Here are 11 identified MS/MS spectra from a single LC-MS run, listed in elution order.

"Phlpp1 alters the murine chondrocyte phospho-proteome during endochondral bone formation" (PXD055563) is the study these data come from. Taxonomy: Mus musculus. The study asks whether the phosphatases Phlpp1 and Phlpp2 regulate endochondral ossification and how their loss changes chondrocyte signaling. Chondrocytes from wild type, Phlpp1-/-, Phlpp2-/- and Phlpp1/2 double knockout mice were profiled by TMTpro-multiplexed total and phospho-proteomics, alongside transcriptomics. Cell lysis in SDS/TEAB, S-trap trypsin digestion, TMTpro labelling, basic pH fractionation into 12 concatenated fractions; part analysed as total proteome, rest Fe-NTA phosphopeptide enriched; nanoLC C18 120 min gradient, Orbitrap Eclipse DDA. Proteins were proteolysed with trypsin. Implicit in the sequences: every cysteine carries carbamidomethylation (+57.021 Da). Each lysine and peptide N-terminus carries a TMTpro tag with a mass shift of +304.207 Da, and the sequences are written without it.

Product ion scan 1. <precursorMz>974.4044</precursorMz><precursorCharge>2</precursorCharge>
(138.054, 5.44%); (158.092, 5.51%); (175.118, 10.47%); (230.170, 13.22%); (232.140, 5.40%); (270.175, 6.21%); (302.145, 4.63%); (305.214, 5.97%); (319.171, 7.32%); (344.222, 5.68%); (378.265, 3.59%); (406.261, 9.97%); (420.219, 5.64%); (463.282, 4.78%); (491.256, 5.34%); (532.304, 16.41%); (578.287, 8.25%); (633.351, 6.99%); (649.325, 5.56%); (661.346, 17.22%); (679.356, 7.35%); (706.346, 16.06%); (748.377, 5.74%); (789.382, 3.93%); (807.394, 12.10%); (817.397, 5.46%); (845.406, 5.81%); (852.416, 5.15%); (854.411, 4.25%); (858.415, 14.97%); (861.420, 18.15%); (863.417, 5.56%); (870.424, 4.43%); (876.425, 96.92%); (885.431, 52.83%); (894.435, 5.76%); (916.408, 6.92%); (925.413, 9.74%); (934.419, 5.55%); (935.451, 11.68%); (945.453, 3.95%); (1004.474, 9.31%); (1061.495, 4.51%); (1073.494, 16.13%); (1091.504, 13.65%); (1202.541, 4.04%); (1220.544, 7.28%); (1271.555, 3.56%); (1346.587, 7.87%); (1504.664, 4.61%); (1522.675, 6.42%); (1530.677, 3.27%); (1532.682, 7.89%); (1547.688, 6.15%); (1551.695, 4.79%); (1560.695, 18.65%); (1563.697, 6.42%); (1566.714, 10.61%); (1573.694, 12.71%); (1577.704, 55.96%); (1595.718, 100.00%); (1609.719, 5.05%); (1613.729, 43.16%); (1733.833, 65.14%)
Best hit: TGS(ph)ESS(ph)QTGASATSGR, 0.98
Molecular formula: C63[13C]7H121N21[15N]2O37P2
Matched intensity: 24%
Species: Mus musculus
Interpreted peaks: [(158.092, "y1-17"), (175.118, "y1"), (232.140, "y2"), (302.145, "y3-17"), (305.214, "cleaved tag"), (319.171, "y3"), (378.265, "a1"), (406.261, "b1"), (420.219, "y4"), (463.282, "b2"), (491.256, "y5"), (532.304, "b3-98"), (578.287, "y6"), (649.325, "y7"), (661.346, "b4-98"), (706.346, "y8"), (748.377, "b5-98"), (789.382, "y9-18"), (807.394, "y9"), (925.413, "precursor-98(2+)"), (935.451, "y10"), (1004.474, "y11-98"), (1091.504, "y12-98"), (1220.544, "y13-98")]

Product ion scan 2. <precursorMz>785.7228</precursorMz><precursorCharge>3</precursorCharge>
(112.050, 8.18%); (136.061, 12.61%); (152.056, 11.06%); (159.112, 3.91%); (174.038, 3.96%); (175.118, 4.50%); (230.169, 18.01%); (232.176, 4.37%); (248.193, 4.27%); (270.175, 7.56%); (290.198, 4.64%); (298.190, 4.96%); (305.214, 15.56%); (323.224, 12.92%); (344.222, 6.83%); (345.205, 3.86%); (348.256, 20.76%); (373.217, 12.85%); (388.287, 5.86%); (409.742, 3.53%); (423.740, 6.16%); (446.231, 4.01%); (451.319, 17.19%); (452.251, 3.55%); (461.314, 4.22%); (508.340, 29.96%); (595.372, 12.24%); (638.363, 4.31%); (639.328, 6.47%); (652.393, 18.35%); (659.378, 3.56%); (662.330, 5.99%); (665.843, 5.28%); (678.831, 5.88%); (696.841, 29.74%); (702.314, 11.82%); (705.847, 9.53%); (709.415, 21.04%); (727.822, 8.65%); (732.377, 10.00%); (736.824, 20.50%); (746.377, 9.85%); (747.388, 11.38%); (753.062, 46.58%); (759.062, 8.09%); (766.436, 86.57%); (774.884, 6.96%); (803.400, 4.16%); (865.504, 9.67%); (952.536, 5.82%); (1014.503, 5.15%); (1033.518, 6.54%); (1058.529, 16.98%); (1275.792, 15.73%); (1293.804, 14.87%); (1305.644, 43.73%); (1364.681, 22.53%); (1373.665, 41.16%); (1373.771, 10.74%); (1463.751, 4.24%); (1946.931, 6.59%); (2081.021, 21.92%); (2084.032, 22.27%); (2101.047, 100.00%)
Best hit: RTNS(ph)TGGSSGNSVGGGSGK, 0.95
Molecular formula: C78[13C]14H158N27[15N]4O38P
Matched intensity: 46%
Species: Mus musculus
Interpreted peaks: [(298.190, "y3(2+)"), (305.214, "cleaved tag"), (373.217, "b4-98(2+)"), (423.740, "b5-98(2+)"), (451.319, "y1"), (452.251, "b6-98(2+)"), (461.314, "b1"), (508.340, "y2"), (595.372, "y3"), (652.393, "y4"), (659.378, "b3-17"), (696.841, "b12-98(2+)"), (702.314, "b11(2+)"), (709.415, "y5"), (736.824, "b12-18(2+)"), (746.377, "b13-98(2+)"), (753.062, "precursor-98(3+)"), (766.436, "y6"), (774.884, "b14-98(2+)"), (803.400, "b15-98(2+)"), (865.504, "y7"), (952.536, "y8"), (1305.644, "b11-98")]

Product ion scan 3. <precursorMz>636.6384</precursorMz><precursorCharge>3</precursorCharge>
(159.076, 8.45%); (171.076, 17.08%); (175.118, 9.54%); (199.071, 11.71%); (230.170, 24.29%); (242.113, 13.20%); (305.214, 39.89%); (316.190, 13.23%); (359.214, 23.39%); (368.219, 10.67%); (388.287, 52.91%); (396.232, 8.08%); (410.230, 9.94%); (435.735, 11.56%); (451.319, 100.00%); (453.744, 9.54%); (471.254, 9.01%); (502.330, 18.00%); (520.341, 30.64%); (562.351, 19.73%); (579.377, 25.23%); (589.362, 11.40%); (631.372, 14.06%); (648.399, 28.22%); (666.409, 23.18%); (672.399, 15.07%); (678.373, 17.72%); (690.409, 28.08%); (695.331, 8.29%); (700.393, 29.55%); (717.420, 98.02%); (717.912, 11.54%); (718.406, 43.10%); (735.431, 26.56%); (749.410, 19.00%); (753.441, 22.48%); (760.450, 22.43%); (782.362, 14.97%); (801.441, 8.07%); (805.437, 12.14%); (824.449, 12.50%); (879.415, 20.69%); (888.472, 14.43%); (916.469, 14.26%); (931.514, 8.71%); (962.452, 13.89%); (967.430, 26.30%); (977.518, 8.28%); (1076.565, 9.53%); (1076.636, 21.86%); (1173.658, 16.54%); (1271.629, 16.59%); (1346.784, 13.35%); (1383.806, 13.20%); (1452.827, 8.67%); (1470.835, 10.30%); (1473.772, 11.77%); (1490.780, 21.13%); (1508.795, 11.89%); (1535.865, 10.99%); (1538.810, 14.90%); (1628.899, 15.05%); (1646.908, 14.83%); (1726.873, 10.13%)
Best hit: SQSAAVT(ph)PSSSTSSAR, 0.90
Molecular formula: C67[13C]7H128N21[15N]2O33P
Matched intensity: 12%
Interpreted peaks: [(175.118, "y1"), (305.214, "cleaved tag"), (678.373, "b4"), (695.331, "y7"), (749.410, "b5"), (782.362, "y8"), (879.415, "y9"), (931.514, "b7-98"), (962.452, "y10-98")]

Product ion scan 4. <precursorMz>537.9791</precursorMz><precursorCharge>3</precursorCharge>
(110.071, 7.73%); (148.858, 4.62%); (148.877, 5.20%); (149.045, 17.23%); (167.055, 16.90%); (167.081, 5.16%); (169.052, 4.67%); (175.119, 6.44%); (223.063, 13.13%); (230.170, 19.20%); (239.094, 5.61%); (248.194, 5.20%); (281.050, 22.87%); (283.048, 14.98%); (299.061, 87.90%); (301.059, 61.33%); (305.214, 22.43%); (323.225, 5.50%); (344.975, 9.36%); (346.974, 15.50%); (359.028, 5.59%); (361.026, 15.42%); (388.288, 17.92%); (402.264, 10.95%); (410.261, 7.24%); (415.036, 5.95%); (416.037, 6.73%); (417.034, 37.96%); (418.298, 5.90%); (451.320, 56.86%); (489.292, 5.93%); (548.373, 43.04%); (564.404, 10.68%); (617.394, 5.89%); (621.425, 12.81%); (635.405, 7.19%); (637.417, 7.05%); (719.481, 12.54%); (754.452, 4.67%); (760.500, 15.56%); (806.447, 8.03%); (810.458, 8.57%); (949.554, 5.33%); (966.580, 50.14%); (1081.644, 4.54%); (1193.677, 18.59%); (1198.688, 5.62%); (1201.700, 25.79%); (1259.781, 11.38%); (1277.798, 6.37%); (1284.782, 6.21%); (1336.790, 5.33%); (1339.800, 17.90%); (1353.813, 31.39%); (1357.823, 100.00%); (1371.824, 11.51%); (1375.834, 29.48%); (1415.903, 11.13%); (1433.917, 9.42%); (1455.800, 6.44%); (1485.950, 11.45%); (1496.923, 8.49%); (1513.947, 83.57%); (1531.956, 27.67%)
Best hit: LSVRHS(ph)PK, 0.95
Molecular formula: C56[13C]14H121N16[15N]4O20P
Matched intensity: 18%
Species: Mus musculus
Interpreted peaks: [(110.071, "imm(H)"), (305.214, "cleaved tag"), (418.298, "b1"), (451.320, "y1"), (548.373, "y2"), (617.394, "y3-98"), (754.452, "y4-98"), (760.500, "b4"), (966.580, "b6-98")]

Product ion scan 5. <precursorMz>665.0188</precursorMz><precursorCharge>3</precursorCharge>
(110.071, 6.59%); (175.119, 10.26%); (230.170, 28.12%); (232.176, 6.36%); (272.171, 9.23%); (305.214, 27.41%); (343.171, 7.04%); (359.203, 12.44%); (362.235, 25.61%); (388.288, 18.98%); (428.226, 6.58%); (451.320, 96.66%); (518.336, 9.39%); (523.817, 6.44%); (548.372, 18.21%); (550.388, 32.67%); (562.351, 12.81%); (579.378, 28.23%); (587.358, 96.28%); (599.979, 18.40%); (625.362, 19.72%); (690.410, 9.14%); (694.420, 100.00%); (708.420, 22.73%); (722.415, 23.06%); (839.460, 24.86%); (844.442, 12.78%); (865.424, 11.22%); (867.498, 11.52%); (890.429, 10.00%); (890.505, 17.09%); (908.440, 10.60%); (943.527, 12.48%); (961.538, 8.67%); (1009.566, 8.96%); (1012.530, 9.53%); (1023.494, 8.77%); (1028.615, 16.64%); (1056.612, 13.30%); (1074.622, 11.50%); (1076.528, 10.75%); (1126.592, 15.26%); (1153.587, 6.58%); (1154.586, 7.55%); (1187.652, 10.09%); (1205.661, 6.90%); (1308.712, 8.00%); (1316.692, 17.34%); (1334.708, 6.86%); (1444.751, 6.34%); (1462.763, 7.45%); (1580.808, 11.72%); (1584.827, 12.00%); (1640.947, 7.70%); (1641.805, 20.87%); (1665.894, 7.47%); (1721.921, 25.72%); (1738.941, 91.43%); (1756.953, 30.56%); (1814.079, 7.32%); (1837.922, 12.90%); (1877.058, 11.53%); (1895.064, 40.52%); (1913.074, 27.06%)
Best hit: RGS(ph)PTTGLMEQK, 0.99
Molecular formula: C69[13C]14H144N19[15N]4O28PS
Matched intensity: 36%
Species: Mus musculus
Interpreted peaks: [(305.214, "cleaved tag"), (343.171, "b3(2+)"), (451.320, "y1"), (518.336, "b2"), (562.351, "y2-17"), (579.378, "y2"), (587.358, "b3-98"), (690.410, "y3-18"), (708.420, "y3"), (839.460, "y4"), (865.424, "b5-18"), (943.527, "b7-98"), (1009.566, "y6"), (1023.494, "b7-18"), (1056.612, "b8-98"), (1126.592, "a8"), (1154.586, "b8"), (1187.652, "b9-98"), (1308.712, "y9"), (1316.692, "b10-98"), (1444.751, "b11-98")]

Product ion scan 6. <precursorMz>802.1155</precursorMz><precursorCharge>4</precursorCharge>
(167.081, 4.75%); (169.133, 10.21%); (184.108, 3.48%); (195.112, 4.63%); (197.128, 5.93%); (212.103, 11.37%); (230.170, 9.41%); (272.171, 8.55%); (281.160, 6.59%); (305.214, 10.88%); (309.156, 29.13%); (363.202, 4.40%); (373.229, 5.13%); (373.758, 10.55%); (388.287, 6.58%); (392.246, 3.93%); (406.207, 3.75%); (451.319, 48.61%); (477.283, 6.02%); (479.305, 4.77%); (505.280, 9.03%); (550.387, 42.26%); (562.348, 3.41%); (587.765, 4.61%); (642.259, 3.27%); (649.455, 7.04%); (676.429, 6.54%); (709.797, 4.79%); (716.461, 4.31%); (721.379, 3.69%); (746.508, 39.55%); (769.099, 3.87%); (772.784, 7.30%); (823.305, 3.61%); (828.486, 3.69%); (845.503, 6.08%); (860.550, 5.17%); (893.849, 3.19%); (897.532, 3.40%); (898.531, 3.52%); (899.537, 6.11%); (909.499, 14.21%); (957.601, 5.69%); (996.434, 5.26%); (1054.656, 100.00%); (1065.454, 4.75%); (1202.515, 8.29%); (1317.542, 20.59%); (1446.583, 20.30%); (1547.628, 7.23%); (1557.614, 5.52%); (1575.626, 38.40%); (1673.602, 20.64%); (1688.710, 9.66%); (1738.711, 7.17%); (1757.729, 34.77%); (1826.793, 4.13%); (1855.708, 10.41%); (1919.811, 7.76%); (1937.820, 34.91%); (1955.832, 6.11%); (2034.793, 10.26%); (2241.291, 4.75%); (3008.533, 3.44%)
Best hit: SNSQCDS(ph)HDEEIS(ph)PTPPNPVVK, 0.90; or SNSQCDS(ph)HDEEISPT(ph)PPNPVVK, 0.05
The peaks do not settle the modification site.
Molecular formula: C116[13C]14H209N31[15N]4O52P2S
Matched intensity: 67%
Species: Mus musculus
Interpreted peaks (top candidate): [(169.133, "int. PV-28"), (184.108, "int. PN-28"), (195.112, "int. PP"), (197.128, "int. PV"), (212.103, "int. PN"), (305.214, "cleaved tag"), (309.156, "int. PPN"), (373.758, "y4(2+)"), (392.246, "b1"), (406.207, "int. PPNP"), (451.319, "y1"), (479.305, "y6(2+)"), (505.280, "int. PPNPV"), (550.387, "y2"), (649.455, "y3"), (721.379, "b4"), (746.508, "y4"), (772.784, "b10(2+)"), (860.550, "y5"), (893.849, "b12(2+)"), (957.601, "y6"), (996.434, "b6"), (1054.656, "y7"), (1065.454, "b7-98"), (1202.515, "b8-98"), (1317.542, "b9-98"), (1446.583, "b10-98"), (1575.626, "b11-98"), (1673.602, "b11"), (1688.710, "b12-98"), (1855.708, "b13-98")]

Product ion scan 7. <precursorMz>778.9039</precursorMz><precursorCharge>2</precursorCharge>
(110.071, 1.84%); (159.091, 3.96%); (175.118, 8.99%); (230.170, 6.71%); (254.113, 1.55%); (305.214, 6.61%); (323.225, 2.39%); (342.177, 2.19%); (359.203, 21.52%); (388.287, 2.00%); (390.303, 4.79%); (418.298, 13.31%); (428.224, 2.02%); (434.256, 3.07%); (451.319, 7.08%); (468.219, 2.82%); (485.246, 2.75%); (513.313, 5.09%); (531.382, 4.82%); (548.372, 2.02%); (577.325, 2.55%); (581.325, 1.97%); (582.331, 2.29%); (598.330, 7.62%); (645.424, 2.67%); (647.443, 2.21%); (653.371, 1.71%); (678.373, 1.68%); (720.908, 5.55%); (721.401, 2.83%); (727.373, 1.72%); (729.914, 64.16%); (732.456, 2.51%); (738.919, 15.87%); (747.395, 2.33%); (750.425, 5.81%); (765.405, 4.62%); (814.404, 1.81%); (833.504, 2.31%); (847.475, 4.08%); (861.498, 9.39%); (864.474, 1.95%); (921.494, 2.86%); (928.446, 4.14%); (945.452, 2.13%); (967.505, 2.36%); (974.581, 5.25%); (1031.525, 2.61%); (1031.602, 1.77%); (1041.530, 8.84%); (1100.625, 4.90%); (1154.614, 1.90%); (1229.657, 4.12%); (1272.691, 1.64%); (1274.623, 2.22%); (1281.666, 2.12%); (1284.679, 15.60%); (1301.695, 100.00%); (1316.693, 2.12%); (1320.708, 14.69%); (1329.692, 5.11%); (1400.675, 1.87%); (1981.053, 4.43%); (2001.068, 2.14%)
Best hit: LINSELGS(ph)PSR, 0.99
Molecular formula: C57[13C]7H111N16[15N]2O24P
Matched intensity: 41%
Species: Mus musculus
Interpreted peaks: [(175.118, "y1"), (305.214, "cleaved tag"), (342.177, "y3-17"), (359.203, "y3"), (390.303, "a1"), (418.298, "b1"), (428.224, "y4-98"), (485.246, "y5-98"), (531.382, "b2"), (598.330, "y6-98"), (645.424, "b3"), (727.373, "y7-98"), (729.914, "precursor-98(2+)"), (732.456, "b4"), (814.404, "y8-98"), (833.504, "a5"), (861.498, "b5"), (928.446, "y9-98"), (974.581, "b6"), (1031.602, "b7"), (1041.530, "y10-98"), (1100.625, "b8-98")]

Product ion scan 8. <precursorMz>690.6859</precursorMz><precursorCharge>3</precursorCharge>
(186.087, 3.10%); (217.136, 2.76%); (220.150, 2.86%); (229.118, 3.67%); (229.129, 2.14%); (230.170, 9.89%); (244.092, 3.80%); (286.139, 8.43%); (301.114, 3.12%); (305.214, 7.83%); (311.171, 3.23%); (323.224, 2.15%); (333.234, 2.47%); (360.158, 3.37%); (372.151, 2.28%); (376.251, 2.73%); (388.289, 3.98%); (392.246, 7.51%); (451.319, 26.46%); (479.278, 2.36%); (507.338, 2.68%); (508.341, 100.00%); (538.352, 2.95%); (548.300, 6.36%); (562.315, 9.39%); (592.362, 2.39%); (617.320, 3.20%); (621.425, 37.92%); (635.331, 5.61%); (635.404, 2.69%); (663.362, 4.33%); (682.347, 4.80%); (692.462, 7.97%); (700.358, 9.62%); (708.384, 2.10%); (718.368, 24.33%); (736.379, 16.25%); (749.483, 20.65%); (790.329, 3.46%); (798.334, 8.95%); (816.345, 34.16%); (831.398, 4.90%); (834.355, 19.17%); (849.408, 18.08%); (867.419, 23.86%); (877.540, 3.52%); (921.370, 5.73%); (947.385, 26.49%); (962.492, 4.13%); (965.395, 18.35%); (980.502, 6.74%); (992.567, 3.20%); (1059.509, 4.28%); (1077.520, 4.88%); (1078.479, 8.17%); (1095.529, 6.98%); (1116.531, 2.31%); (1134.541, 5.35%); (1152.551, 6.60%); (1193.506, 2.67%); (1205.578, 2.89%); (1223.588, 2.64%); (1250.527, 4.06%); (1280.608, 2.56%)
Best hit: SSS(ph)STMLDGAGALGK, 0.90; or SSSS(ph)TMLDGAGALGK, 0.05
The peaks do not settle the modification site.
Molecular formula: C71[13C]14H147N18[15N]4O32PS
Matched intensity: 73%
Species: Mus musculus
Interpreted peaks (top candidate): [(186.087, "int. GAG"), (229.118, "int. LD"), (244.092, "int. DGA"), (286.139, "int. LDG"), (301.114, "int. DGAG"), (305.214, "cleaved tag"), (360.158, "int. MLD"), (392.246, "b1"), (451.319, "y1"), (479.278, "b2"), (508.341, "y2"), (548.300, "b3-98"), (621.425, "y3"), (635.331, "b4-98"), (692.462, "y4"), (736.379, "b5-98"), (749.483, "y5"), (816.345, "b5-18"), (831.398, "y14-17(2+)"), (834.355, "b5"), (867.419, "b6-98"), (877.540, "y7"), (947.385, "b6-18"), (965.395, "b6"), (980.502, "b7-98"), (992.567, "y8"), (1078.479, "b7"), (1095.529, "b8-98"), (1152.551, "b9-98"), (1193.506, "b8"), (1223.588, "b10-98"), (1250.527, "b9"), (1280.608, "b11-98")]

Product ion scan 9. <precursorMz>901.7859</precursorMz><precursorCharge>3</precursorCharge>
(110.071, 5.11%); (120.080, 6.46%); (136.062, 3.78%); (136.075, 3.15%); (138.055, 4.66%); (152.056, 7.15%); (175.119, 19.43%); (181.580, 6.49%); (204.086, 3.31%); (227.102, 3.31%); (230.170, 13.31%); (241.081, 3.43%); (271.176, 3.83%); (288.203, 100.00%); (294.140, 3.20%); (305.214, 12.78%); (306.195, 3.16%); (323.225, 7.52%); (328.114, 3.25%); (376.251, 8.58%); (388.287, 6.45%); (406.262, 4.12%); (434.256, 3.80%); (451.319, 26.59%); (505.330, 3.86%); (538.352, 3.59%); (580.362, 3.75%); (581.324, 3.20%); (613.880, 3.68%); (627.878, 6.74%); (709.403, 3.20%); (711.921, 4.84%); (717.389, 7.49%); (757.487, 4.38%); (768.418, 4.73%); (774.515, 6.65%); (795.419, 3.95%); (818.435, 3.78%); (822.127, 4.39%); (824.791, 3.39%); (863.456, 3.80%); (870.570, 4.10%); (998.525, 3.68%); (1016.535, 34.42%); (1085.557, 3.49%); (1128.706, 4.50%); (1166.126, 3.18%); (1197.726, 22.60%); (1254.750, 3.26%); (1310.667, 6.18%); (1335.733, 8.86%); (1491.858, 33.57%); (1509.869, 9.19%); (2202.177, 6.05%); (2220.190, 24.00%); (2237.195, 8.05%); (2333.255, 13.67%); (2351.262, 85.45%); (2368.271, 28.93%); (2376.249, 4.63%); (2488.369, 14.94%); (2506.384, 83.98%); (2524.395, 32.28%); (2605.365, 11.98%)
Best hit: TVIRLPSGS(ph)GPAS(ph)PTTGSAVDIR, 0.95
Molecular formula: C103[13C]7H190N30[15N]2O42P2
Matched intensity: 33%
Species: Mus musculus
Interpreted peaks: [(175.119, "y1"), (271.176, "y2-17"), (288.203, "y2"), (305.214, "cleaved tag"), (406.262, "b1"), (505.330, "b2"), (627.878, "b10-98(2+)"), (711.921, "b12-98(2+)"), (717.389, "y7"), (757.487, "b4-17"), (774.515, "b4"), (795.419, "b13-98(2+)"), (818.435, "y8"), (870.570, "b5-17"), (998.525, "y10-18"), (1016.535, "y10"), (1085.557, "y11-98"), (1128.706, "b8"), (1197.726, "b9-98"), (1254.750, "b10-98"), (1310.667, "y14-98")]

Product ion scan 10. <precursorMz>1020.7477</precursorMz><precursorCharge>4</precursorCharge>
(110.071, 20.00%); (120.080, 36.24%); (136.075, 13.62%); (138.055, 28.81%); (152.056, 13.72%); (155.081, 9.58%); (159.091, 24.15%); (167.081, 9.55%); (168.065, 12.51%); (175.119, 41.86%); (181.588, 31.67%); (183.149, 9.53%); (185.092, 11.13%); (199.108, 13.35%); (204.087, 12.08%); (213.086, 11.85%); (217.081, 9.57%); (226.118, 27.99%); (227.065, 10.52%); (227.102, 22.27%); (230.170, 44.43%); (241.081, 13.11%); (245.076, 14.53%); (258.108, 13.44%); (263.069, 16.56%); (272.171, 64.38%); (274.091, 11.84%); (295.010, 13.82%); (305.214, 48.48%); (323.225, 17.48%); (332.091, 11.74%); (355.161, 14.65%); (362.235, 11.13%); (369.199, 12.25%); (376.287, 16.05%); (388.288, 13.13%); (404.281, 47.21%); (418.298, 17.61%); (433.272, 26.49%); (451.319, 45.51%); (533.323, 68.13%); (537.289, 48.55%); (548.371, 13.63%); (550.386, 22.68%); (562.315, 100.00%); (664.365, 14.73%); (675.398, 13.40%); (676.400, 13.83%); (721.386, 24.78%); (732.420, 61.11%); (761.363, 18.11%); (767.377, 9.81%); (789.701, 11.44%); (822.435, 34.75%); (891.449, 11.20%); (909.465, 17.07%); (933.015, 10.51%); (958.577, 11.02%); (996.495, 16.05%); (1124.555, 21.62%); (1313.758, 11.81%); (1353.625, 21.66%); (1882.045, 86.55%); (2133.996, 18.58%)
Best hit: VEMGTSSQNDVDM(ox)SWIPQETLNQINKAS(ph)PR, 0.90
Molecular formula: C157[13C]14H278N43[15N]4O61PS2
Matched intensity: 40%
Species: Mus musculus
Interpreted peaks: [(159.091, "imm(W)"), (175.119, "y1"), (272.171, "y2"), (305.214, "cleaved tag"), (355.161, "int. PQE"), (376.287, "a1"), (404.281, "b1"), (533.323, "b2"), (664.365, "b3"), (721.386, "b4"), (822.435, "b5"), (891.449, "b6-18"), (909.465, "b6"), (958.577, "y6-98"), (996.495, "b7"), (1124.555, "b8"), (1313.758, "y9-98"), (1353.625, "b10"), (1882.045, "y14-98"), (2133.996, "b17-64")]

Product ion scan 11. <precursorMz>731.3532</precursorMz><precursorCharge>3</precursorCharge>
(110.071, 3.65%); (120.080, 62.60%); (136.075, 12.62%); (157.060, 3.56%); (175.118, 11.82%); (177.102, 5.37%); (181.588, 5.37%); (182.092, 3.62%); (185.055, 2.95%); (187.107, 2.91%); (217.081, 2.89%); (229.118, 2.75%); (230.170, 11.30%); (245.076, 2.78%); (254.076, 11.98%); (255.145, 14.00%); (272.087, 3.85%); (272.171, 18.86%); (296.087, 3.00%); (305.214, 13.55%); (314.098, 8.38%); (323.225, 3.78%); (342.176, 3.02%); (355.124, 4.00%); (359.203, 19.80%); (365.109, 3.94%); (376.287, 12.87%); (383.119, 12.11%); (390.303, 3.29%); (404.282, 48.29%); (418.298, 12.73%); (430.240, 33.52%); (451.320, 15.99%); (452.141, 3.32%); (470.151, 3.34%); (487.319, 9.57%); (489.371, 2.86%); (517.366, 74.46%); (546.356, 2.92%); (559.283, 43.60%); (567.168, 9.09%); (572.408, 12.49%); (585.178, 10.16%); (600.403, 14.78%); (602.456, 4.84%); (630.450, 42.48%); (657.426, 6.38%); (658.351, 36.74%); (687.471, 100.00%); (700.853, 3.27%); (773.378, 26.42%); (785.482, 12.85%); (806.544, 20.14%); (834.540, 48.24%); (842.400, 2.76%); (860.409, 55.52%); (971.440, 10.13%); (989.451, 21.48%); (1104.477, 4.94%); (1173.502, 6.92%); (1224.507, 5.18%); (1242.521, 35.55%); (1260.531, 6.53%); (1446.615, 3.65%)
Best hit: VLLGFSS(ph)DESDVEASPR, 0.85; or VLLGFS(ph)SDESDVEASPR, 0.15
The peaks do not settle the modification site.
Molecular formula: C85[13C]7H148N21[15N]2O36P
Matched intensity: 74%
Species: Mus musculus
Interpreted peaks (top candidate): [(120.080, "imm(F)"), (175.118, "y1"), (217.081, "int. ES"), (229.118, "int. VE"), (245.076, "int. DE"), (255.145, "y2-17"), (272.171, "y2"), (305.214, "cleaved tag"), (342.176, "y3-17"), (359.203, "y3"), (376.287, "a1"), (404.282, "b1"), (430.240, "y4"), (489.371, "a2"), (517.366, "b2"), (559.283, "y5"), (602.456, "a3"), (630.450, "b3"), (658.351, "y6"), (687.471, "b4"), (773.378, "y7"), (806.544, "a5"), (834.540, "b5"), (842.400, "y8-18"), (860.409, "y8"), (971.440, "y9-18"), (989.451, "y9"), (1104.477, "y10"), (1173.502, "y11-98"), (1260.531, "y12-98")]